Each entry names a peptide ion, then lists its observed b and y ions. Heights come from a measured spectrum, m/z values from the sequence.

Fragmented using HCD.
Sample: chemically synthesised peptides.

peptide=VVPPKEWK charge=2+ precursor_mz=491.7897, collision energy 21
BEGIN PEAKS
147.11, 2 [y1]
199.14, 131 [b2]
296.20, 3 [b3]
333.19, 27 [y2]
344.19, 1 [y5++]
392.72, 1000 [y6++]
442.26, 14 [y7++]
650.39, 13 [b6]
687.38, 24 [y5]
784.44, 376 [y6]
883.50, 2 [y7]
END PEAKS

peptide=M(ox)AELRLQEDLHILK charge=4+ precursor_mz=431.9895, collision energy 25
BEGIN PEAKS
147.11, 207 [y1]
219.08, 111 [b2]
255.67, 203 [y4++]
260.20, 133 [y2]
312.22, 1000 [y5++]
348.12, 34 [b3]
369.73, 39 [y6++]
373.28, 214 [y3]
422.25, 175 [y10+++]
434.25, 42 [y7++]
459.95, 406 [y11+++]
502.96, 242 [y12+++]
510.34, 156 [y4]
526.64, 368 [y13+++]
551.76, 80 [b9++]
623.42, 46 [y5]
689.41, 122 [y11++]
738.45, 30 [y6]
867.49, 46 [y7]
END PEAKS

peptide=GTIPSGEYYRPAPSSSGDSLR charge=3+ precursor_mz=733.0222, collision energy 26
BEGIN PEAKS
159.08, 23 [b2]
175.12, 10 [y1]
272.16, 16 [b3]
369.21, 5 [b4]
375.24, 36 [y3]
453.22, 21 [y9++]
513.27, 3 [b6]
537.26, 6 [y11++]
547.28, 5 [y5]
615.32, 14 [y12++]
634.32, 5 [y6]
642.31, 8 [b7]
695.34, 2 [b13++]
696.85, 35 [y13++]
721.35, 8 [y7]
778.38, 61 [y14++]
808.38, 4 [y8]
842.90, 27 [y15++]
871.41, 112 [y16++]
905.43, 19 [y9]
914.93, 183 [y17++]
955.43, 20 [b19++]
963.45, 1000 [y18++]
1020.00, 16 [y19++]
1073.52, 12 [y11]
1292.63, 3 [b12]
END PEAKS

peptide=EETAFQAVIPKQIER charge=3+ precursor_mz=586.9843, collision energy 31
BEGIN PEAKS
175.12, 130 [y1]
259.09, 97 [b2]
385.73, 393 [y6++]
442.27, 95 [y7++]
491.81, 28 [y8++]
527.32, 249 [y9++]
545.30, 95 [y4]
591.35, 365 [y10++]
664.89, 551 [y11++]
673.40, 32 [y5]
700.41, 203 [y12++]
750.93, 269 [y13++]
770.45, 1000 [y6]
876.41, 47 [b8]
883.54, 294 [y7]
982.60, 139 [y8]
1053.64, 195 [y9]
1181.70, 26 [y10]
END PEAKS

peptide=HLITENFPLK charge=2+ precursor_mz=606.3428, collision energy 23
BEGIN PEAKS
147.11, 82 [y1]
251.15, 629 [b2]
260.20, 15 [y2]
357.25, 126 [y3]
364.23, 161 [b3]
476.75, 16 [b8++]
533.29, 16 [b9++]
594.32, 23 [b5]
618.36, 50 [y5]
708.37, 26 [b6]
747.40, 24 [y6]
848.45, 266 [y7]
855.44, 149 [b7]
952.49, 19 [b8]
961.54, 1000 [y8]
1074.62, 263 [y9]
END PEAKS

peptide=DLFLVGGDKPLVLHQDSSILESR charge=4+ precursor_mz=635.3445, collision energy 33
BEGIN PEAKS
175.12, 314 [y1]
229.12, 861 [b2]
262.15, 354 [y2]
376.19, 515 [b3]
391.19, 146 [y3]
391.19, 146 [y10+++]
489.27, 139 [b4]
504.28, 260 [y4]
531.96, 43 [y14+++]
574.66, 58 [y15+++]
578.32, 43 [b11++]
586.29, 366 [y10++]
588.34, 167 [b5]
617.36, 101 [y5]
632.01, 68 [y17+++]
642.83, 127 [y11++]
651.01, 642 [y18+++]
684.04, 1000 [y19+++]
692.36, 111 [y12++]
704.39, 132 [y6]
721.73, 512 [y20+++]
748.91, 66 [y13++]
770.75, 583 [y21+++]
791.43, 226 [y7]
797.43, 586 [y14++]
816.96, 45 [b15++]
861.48, 139 [y15++]
906.45, 325 [y8]
918.99, 48 [y16++]
947.51, 150 [y17++]
976.02, 523 [y18++]
1025.55, 351 [y19++]
1034.51, 295 [y9]
1171.57, 139 [y10]
1284.65, 38 [y11]
END PEAKS

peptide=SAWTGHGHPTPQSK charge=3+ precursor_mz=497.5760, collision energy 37
BEGIN PEAKS
147.11, 98 [y1]
159.08, 271 [b2]
230.13, 74 [y4++]
234.14, 307 [y2]
320.65, 4 [b6++]
329.18, 94 [y6++]
362.20, 54 [y3]
397.71, 18 [y7++]
426.22, 21 [y8++]
446.20, 29 [b4]
459.26, 1000 [y4]
494.75, 137 [y9++]
503.22, 3 [b5]
516.74, 4 [b10++]
523.26, 147 [y10++]
560.30, 123 [y5]
573.79, 281 [y11++]
629.29, 5 [b12++]
657.36, 437 [y6]
666.83, 69 [y12++]
697.31, 17 [b7]
702.34, 10 [y13++]
794.42, 61 [y7]
834.36, 23 [b8]
851.44, 133 [y8]
988.50, 18 [y9]
1045.52, 35 [y10]
1129.52, 5 [b11]
1146.57, 16 [y11]
END PEAKS

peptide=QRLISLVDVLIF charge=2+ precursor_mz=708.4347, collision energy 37
BEGIN PEAKS
166.09, 613 [y1]
279.17, 94 [y2]
463.28, 54 [b8++]
511.34, 68 [b4]
598.37, 64 [b5]
711.45, 148 [b6]
810.52, 69 [b7]
925.55, 1000 [b8]
1024.61, 298 [b9]
1137.70, 140 [b10]
END PEAKS

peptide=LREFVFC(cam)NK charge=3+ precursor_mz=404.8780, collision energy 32
BEGIN PEAKS
147.11, 140 [y1]
200.12, 21 [b3++]
261.16, 400 [y2]
270.19, 114 [b2]
273.66, 5 [b4++]
284.63, 61 [y4++]
399.24, 471 [b3]
421.19, 467 [y3]
546.30, 1000 [b4]
550.27, 15 [y8++]
568.25, 667 [y4]
645.37, 220 [b5]
667.32, 48 [y5]
792.44, 7 [b6]
END PEAKS

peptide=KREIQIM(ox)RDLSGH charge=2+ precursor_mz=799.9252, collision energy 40
BEGIN PEAKS
156.08, 1000 [y1]
213.10, 440 [y2]
285.20, 195 [b2]
300.13, 266 [y3]
413.21, 126 [y4]
414.25, 112 [b3]
527.33, 84 [b4]
528.24, 74 [y5]
593.82, 66 [b9++]
655.39, 177 [b5]
684.34, 71 [y6]
722.39, 48 [b12++]
END PEAKS

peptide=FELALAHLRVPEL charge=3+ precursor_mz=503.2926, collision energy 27
BEGIN PEAKS
132.10, 39 [y1]
261.14, 4 [y2]
277.12, 407 [b2]
358.20, 122 [y3]
390.20, 25 [b3]
391.71, 10 [b7++]
432.26, 94 [y7++]
448.26, 2 [b8++]
457.27, 20 [y4]
461.24, 10 [b4]
467.78, 64 [y8++]
524.32, 101 [y9++]
526.31, 15 [b9++]
559.84, 280 [y10++]
574.32, 4 [b5]
575.84, 10 [b10++]
613.37, 59 [y5]
616.38, 1000 [y11++]
624.37, 8 [b11++]
645.36, 3 [b6]
680.90, 302 [y12++]
688.89, 34 [b12++]
726.45, 71 [y6]
782.42, 2 [b7]
863.51, 65 [y7]
934.55, 39 [y8]
1047.63, 13 [y9]
1118.67, 7 [y10]
END PEAKS

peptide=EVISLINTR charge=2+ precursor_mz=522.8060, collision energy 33
BEGIN PEAKS
175.12, 35 [y1]
229.12, 250 [b2]
252.15, 3 [y4++]
276.17, 31 [y2]
308.69, 13 [y5++]
342.20, 17 [b3]
390.21, 176 [y3]
408.75, 12 [y7++]
429.23, 14 [b4]
503.29, 432 [y4]
542.32, 3 [b5]
616.38, 290 [y5]
703.41, 1000 [y6]
816.49, 591 [y7]
915.56, 9 [y8]
END PEAKS

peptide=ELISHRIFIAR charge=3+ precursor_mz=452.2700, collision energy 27
BEGIN PEAKS
175.12, 33 [y1]
243.13, 84 [b2]
246.16, 12 [y2]
253.66, 2 [y4++]
356.22, 4 [b3]
359.24, 32 [y3]
368.71, 6 [b6++]
388.25, 96 [y6++]
425.25, 14 [b7++]
443.25, 1 [b4]
456.78, 228 [y7++]
498.78, 1 [b8++]
500.30, 1000 [y8++]
506.31, 50 [y4]
556.84, 726 [y9++]
590.85, 2 [b10++]
613.38, 61 [y10++]
619.39, 25 [y5]
END PEAKS